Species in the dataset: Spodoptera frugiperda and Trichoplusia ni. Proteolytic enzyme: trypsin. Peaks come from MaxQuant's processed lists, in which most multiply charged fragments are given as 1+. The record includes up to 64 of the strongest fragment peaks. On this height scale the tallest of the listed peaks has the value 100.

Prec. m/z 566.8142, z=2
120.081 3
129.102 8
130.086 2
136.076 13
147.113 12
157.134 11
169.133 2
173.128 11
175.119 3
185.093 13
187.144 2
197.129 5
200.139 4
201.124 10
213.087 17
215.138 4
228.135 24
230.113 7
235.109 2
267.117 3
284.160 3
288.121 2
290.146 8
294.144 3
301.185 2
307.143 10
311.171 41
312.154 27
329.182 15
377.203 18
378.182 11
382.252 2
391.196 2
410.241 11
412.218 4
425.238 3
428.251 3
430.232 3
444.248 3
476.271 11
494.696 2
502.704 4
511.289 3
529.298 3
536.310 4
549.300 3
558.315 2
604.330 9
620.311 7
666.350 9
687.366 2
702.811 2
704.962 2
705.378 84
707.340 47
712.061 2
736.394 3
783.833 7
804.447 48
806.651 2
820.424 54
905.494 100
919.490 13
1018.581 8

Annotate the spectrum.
[(147.113, "y1 +K"), (377.203, "y3 +TE"), (476.271, "y4 +V"), (604.330, "y5 +Q"), (705.378, "y6 +T"), (804.447, "y7 +V"), (905.494, "y8 +T"), (1018.581, "y9 +I"), (228.135, "b2 +[Carbamyl]-AI"), (329.182, "b3 +T"), (428.251, "b4 +V"), (529.298, "b5 +T"), (129.102, "y1-H2O"), (130.086, "y1-NH3"), (687.366, "y6-H2O"), (444.248, "y8-H2O++"), (311.171, "b3-H2O"), (410.241, "b4-H2O"), (511.289, "b5-H2O"), (200.139, "a2"), (301.185, "a3"), (173.128, "int(TV-CO)"), (187.144, "int(IT-CO)"), (197.129, "int(IT-H2O)"), (201.124, "int(TV)"), (215.138, "int(IT)"), (230.113, "int(TQ)"), (430.232, "int(TVTQ)")]

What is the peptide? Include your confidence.
[Carbamyl]-AITVTQVTEK
Posterior probability: 0.85
Other possibilities: something unlisted (confidence 0.15)

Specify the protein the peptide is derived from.
Alanine--tRNA ligase (LOC113501557, A0A7E5WDQ2, Trichoplusia ni), residues 837 to 846.